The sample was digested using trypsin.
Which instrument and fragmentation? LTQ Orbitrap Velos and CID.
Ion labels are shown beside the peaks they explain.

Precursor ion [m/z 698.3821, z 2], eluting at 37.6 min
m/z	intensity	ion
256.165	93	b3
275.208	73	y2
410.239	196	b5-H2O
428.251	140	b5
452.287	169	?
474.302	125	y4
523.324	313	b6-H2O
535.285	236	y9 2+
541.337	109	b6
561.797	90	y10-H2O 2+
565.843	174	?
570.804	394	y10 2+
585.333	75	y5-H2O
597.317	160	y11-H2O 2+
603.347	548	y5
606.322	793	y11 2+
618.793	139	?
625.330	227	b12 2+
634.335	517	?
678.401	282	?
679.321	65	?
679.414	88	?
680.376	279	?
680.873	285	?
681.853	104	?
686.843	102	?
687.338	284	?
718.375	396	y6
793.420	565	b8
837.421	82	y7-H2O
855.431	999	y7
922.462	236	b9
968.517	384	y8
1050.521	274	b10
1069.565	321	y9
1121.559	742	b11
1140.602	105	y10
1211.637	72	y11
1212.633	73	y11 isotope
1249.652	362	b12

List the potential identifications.
ALAATLHDEQAKK
Assignment confidence: very high, 99%

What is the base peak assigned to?
m/z 855.431 = y7; the last 7 residues (HDEQAKK), charge 1+.

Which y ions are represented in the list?
y2, y4, y5, y6, y7, y8, y9, y10 and y11.